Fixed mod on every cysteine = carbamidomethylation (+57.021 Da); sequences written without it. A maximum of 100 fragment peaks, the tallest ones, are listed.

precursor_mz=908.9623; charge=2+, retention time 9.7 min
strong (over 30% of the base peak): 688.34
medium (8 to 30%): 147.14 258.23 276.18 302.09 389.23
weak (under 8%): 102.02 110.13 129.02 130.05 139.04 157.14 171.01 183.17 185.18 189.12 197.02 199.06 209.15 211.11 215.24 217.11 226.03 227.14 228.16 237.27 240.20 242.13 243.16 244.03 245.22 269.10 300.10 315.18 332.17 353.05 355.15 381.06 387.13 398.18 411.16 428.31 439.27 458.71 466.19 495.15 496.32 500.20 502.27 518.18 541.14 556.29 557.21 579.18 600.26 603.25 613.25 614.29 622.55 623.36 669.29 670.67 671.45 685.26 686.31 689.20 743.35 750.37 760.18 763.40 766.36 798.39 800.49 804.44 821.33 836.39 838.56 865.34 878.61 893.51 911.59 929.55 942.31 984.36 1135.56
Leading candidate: SEDEGIEKENLAILEK
Probability correct: 0.99
Formula: C77H129N19O31
Theoretical neutral mass: 1815.9102 Da
Precursor mass error: -0.1 ppm
Matched intensity: 29%
Measured neutral mass: 1815.910 Da
Residues the ladder does not order: S1-E2, E4-G5, I6-K8, L11-A12
Assigned peaks: 129.02 is y1-H2O, 147.14 is y1, 189.12 is a2, 199.06 is b2-H2O, 217.11 is b2, 258.23 is y2-H2O, 276.18 is y2, 332.17 is b3, 389.23 is y3, 500.20 is b5-H2O, 502.27 is y4, 518.18 is b5, 556.29 is y5-NH3, 603.25 is a6, 613.25 is b6-H2O, 686.31 is y6, 800.49 is y7, 929.55 is y8

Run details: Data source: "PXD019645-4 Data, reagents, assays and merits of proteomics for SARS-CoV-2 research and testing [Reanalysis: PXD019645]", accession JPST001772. The enzyme used for digestion was trypsin. MS instrument: Orbitrap Fusion Lumos. Fragments were measured at unit resolution, so match them within 0.5 m/z.